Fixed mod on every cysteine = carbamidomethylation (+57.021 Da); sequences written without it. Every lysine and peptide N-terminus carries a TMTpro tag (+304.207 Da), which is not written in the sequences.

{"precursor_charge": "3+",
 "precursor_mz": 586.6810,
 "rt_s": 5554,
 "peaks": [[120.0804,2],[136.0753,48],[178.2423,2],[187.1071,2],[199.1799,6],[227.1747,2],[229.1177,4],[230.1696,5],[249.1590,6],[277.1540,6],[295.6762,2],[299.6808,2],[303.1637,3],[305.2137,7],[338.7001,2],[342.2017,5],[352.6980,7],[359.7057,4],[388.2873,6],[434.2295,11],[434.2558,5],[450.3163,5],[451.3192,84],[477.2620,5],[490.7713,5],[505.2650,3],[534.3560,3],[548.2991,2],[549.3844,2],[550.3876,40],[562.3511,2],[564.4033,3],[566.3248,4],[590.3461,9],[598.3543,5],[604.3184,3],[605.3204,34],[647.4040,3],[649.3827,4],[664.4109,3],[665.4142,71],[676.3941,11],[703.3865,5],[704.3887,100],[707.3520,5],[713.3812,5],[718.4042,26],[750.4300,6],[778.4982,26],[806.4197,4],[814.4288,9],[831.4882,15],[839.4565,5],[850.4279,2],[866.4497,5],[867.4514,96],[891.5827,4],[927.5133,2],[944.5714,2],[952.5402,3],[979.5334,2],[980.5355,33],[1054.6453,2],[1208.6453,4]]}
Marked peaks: y1 +K (451.32); y2 +V (550.39); y3 +D (665.41); y4 +I (778.50); y5 +L (891.58); y6 +Y (1054.65); b1 +E (434.26); b2 +N (548.30); b3 +G (605.32); b4 +V (704.39); b5 +Y (867.45); b6 +L (980.54); b8 +ID (1208.65); y3-H2O (647.40); b5-NH3 (850.43); a4 (676.39); a5 (839.46); a6 (952.54); int LI-CO (199.18); int LI (227.17); int ID (229.12); int YL-CO (249.16); int YL (277.15); int LID (342.20); int YLID (505.27); imm Y (136.08); whole tag (305.21)
Top candidate: ENGVYLIDVK, 0.99
Chemical formula: C68[13C]14H134N14[15N]4O23
Error: -0.5 ppm
Intensity explained: 77%
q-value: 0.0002
Protein match: Filamin-A (FLNA, P21333)
Location: 2396-2405
Species: Homo sapiens
Observed mass: 1757.021 Da
Order not fixed by the main ion series: none

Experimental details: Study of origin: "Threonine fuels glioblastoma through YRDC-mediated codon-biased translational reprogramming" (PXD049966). The sample is from Homo sapiens. The proteins had been digested by trypsin. MS2 spectra: HCD, acquired on Orbitrap Fusion Lumos.